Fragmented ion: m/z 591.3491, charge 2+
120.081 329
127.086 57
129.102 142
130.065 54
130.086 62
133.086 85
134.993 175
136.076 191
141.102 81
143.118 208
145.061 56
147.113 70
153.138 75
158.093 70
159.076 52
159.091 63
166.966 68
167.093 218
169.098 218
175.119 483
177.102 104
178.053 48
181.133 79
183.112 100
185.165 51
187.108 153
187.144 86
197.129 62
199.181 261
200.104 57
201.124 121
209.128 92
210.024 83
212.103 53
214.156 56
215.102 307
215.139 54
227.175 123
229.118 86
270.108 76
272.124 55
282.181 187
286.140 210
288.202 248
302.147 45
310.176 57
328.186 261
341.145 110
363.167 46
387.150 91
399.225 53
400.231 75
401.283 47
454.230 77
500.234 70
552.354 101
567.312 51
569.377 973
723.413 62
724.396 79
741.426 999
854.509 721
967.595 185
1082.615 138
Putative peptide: VDILD[Carbamidomethyl]PALLR (90%)
Chemical formula: C53H92N14O16
Error: +1.8 ppm
Explained intensity: 67%
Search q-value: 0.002
Order not shown by the fragments: P6-A7
Fragment annotation:
120.081 329 unassigned
127.086 57 unassigned
129.102 142 unassigned
130.065 54 unassigned
130.086 62 unassigned
133.086 85 unassigned
134.993 175 unassigned
136.076 191 unassigned
141.102 81 internal PA-CO
143.118 208 unassigned
145.061 56 unassigned
147.113 70 unassigned
153.138 75 unassigned
158.093 70 y1-NH3
159.076 52 unassigned
159.091 63 unassigned
166.966 68 unassigned
167.093 218 unassigned
169.098 218 internal PA
175.119 483 y1
177.102 104 unassigned
178.053 48 unassigned
181.133 79 unassigned
183.112 100 unassigned
185.165 51 unassigned
187.108 153 a2
187.144 86 unassigned
197.129 62 unassigned
199.181 261 internal IL-CO
200.104 57 unassigned
201.124 121 internal DI-CO
209.128 92 unassigned
210.024 83 unassigned
212.103 53 unassigned
214.156 56 unassigned
215.102 307 b2
215.139 54 unassigned
227.175 123 internal IL
229.118 86 internal DI
270.108 76 internal D[Carbamidomethyl]P
272.124 55 unassigned
282.181 187 internal PAL
286.140 210 internal LD[Carbamidomethyl]
288.202 248 y2
302.147 45 unassigned
310.176 57 b3-H2O
328.186 261 b3
341.145 110 internal D[Carbamidomethyl]PA
363.167 46 unassigned
387.150 91 unassigned
399.225 53 internal ILD[Carbamidomethyl]
400.231 75 unassigned
401.283 47 y3
454.230 77 internal LD[Carbamidomethyl]PA
500.234 70 unassigned
552.354 101 y5-NH3
567.312 51 unassigned
569.377 973 y5
723.413 62 y6-H2O
724.396 79 y6-NH3
741.426 999 y6
854.509 721 y7
967.595 185 y8
1082.615 138 y9

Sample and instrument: Protease for the digest: trypsin. For these measurements the instrument was Q Exactive HF and fragmentation was done by HCD.